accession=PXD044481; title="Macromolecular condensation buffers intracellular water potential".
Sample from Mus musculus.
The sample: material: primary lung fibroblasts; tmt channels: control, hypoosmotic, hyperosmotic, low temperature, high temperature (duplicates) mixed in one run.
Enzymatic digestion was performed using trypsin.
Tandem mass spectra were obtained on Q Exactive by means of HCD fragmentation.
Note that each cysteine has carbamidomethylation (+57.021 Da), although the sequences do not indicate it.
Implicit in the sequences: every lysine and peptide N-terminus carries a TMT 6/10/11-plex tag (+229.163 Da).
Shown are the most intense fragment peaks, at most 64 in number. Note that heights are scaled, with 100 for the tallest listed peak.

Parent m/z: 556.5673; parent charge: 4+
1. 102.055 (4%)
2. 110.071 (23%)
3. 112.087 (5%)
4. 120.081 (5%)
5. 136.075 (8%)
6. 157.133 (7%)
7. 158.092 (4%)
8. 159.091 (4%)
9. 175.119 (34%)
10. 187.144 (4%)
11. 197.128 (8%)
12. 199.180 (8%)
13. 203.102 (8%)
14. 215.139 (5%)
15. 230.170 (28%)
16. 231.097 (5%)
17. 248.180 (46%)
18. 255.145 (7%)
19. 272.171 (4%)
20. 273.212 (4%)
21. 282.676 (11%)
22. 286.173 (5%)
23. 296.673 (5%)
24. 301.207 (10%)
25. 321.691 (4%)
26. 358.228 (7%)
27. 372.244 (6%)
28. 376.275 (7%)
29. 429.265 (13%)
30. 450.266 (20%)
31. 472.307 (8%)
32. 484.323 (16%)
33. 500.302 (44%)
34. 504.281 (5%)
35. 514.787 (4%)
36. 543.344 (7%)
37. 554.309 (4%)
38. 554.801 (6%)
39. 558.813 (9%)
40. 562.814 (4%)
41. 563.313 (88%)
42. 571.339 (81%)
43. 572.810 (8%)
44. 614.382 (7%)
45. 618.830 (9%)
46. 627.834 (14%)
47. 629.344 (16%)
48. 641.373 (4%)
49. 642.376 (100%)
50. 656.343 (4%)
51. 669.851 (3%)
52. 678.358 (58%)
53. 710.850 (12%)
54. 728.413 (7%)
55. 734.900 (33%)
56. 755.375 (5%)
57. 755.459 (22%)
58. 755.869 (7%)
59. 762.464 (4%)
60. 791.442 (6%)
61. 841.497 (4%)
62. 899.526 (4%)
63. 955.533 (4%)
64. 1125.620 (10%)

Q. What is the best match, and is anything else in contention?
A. AAGAAAIITEPEHTKER
Conf.: very strong
Other candidates: none in contention

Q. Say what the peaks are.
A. b6 = 642.38, y7++ = 563.31, b5 = 571.34, y9++ = 678.36, b4 = 500.30, y1 = 175.12, y10++ = 734.90, cleaved tag = 230.17, Imm-H = 110.07, b7 = 755.46, y5++ = 450.27, y8++ = 627.83, b3 = 429.27, y7 = 1125.62, b1 = 301.21, y8-H2O++ = 618.83, a4 = 472.31, internal-IT-H2O = 197.13, internal-TE-CO = 203.10, a6 = 614.38, a5 = 543.34, b2 = 372.24, y7-NH3++ = 554.80, y11++ = 791.44, internal-IT = 215.14, internal-TE = 231.10, Imm-R-NH3 = 112.09, y1-NH3 = 158.09, a1 = 273.21, y5 = 899.53, internal-IT-CO = 187.14, y7-H2O++ = 554.31, Imm-E = 102.06, y4 = 762.46, y6++ = 514.79, y9-NH3++ = 669.85
Apparently also in the isolation window: ANVDVLPR, 2+, precursor 556.83. Ions: y2 = 272.17, y4 = 484.32, b4 = 629.34, b5 = 728.41, b6 = 841.50